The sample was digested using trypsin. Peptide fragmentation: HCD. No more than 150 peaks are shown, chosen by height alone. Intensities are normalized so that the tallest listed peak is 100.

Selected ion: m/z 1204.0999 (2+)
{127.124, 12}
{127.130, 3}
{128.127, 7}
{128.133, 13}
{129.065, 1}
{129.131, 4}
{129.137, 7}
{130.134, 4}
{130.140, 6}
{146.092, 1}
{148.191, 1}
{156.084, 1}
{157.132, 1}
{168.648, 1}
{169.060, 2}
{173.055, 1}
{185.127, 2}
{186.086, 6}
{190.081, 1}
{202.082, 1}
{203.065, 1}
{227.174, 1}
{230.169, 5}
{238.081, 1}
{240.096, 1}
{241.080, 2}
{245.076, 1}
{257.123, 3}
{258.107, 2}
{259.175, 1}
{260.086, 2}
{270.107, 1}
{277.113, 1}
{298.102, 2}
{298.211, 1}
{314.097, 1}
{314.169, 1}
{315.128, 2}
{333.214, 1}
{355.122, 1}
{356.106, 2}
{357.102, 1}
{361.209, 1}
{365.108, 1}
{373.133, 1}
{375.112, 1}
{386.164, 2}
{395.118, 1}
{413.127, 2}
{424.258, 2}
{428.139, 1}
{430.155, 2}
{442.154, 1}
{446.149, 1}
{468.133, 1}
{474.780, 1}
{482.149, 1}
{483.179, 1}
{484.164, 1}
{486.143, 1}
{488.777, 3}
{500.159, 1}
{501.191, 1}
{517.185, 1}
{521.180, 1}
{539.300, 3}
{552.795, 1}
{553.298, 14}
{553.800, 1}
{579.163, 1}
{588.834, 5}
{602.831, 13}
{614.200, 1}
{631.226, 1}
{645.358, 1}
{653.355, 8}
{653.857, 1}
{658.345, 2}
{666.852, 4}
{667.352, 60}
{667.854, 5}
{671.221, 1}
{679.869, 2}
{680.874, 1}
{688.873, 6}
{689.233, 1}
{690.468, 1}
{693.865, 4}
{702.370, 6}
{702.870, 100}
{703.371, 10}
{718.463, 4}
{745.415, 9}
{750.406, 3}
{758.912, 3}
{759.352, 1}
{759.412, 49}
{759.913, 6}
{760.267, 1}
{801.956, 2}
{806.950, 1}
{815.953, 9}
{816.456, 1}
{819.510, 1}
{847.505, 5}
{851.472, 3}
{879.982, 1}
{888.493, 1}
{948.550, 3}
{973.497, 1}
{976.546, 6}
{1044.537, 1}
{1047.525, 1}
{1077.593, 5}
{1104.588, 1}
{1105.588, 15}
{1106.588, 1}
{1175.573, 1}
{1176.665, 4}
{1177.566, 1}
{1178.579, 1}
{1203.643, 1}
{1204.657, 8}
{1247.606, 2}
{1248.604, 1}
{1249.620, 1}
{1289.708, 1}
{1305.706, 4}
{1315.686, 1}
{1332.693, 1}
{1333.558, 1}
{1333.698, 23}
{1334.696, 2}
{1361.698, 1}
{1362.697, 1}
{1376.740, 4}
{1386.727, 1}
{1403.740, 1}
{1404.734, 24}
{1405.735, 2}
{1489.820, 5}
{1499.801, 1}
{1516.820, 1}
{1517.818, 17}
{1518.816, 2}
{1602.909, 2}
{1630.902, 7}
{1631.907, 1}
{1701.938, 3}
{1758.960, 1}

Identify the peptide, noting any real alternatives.
[TMT6plex]-MK[TMT6plex]EEEVEALLAGQEDSNG
How sure: firm

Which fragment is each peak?
ion	m/z
y2	190.08
y3	277.11
y5	521.18
b1	361.21
b2	718.46
b3	847.51
b4	976.55
b5	1105.59
b7	1333.70
b8	1404.73
b9	1517.82
b9++	759.41
b10	1630.90
b10++	815.95
b11	1701.94
b11++	851.47
b12	1758.96
b12++	879.98
y2-NH3	173.06
y3-NH3	260.09
y4-NH3	375.11
y6-H2O	631.23
y7-NH3	689.23
y8-NH3	760.27
b7-H2O	1315.69
b8-H2O	1386.73
b9-H2O	1499.80
b9-H2O++	750.41
b10-H2O++	806.95
a1	333.21
a2	690.47
a3	819.51
a4	948.55
a5	1077.59
a7	1305.71
a8	1376.74
a9	1489.82
a10	1602.91
internal-AGQ	257.12
internal-ALL	298.21
internal-EAL	314.17
internal-GQE	315.13
internal-QED-H2O	355.12
internal-QED	373.13
internal-AGQE	386.16
internal-GQED	430.16
internal-EDSN	446.15
whole tag	230.17
reporter	127.12
reporter	127.13
reporter	128.13
reporter	128.13
reporter	129.13
reporter	129.14
reporter	130.13
reporter	130.14
b9++ 13C	759.91
b10++ 13C	816.46
b5 13C	1106.59
b7 13C	1334.70
b8 13C	1405.74
b9 13C	1518.82
b10 13C	1631.91

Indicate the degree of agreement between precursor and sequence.
The calculated m/z is 1204.1068, so the error is -5.7 ppm.

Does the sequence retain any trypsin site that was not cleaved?
Yes: after K2 (1 in all).

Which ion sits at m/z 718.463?
The peak at m/z 718.463 comes from b2, that is, the first 2 residues (MK), charge 1+.

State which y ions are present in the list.
y2, y3 and y5.